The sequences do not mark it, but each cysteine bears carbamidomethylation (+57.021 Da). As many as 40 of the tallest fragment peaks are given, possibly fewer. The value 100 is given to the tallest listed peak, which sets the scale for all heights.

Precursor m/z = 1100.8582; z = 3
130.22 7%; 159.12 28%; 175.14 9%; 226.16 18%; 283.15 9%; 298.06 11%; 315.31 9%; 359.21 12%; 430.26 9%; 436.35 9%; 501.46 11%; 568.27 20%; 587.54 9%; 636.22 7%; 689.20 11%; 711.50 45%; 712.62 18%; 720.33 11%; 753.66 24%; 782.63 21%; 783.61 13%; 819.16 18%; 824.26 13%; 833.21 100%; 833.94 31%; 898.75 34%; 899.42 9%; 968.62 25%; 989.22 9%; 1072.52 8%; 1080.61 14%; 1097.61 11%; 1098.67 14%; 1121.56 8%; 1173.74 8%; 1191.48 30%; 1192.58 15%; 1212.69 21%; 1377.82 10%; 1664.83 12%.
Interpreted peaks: y1 +R (175.14), y3 +AL (359.21), y4 +A (430.26), y5 +A (501.46), y7 +PL (711.50), y8 +A (782.63), y10 +GE (968.62), y11 +E (1097.61), y12 +D (1212.69), y17 (1664.83), y17^2+ (833.21), y18^2+ +M (898.75), b7 (720.33), b12 (1191.48), b13^2+ +W (689.20), b14^2+ +Q (753.66), b15^2+ +M (819.16), y11-17 (1080.61), W immonium (159.12), y7 isotope (712.62), y8 isotope (783.61), b12 isotope (1192.58)
Proposed peptide: EAGPEHVDGDLAWQMPQGGIDEGEAPLAAALR (90%)
Modifications: none | Molecular formula: C142H218N40O49S | Monoisotopic mass: 3299.5517 Da | Precursor mass error: +0.3 ppm | Bond coverage: 14 of 31 | Source protein: RNA pyrophosphohydrolase (rppH, B7L2B6) | Organism: Methylorubrum extorquens | Precursor neutral mass: 3299.553 Da | Order not fixed by the main ion series: E1-V7, D8-A12, P16-I20, G23-E24, P26-L27, A30-L31

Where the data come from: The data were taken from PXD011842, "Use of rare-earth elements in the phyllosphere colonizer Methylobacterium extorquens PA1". Sample organism: Methylorubrum extorquens PA1. The sample: strain: PA1; material: bacterial cells. Digestion protease: trypsin. Data were collected with HCD fragmentation on Orbitrap Fusion. MS2 resolution: low (0.5 m/z tolerance).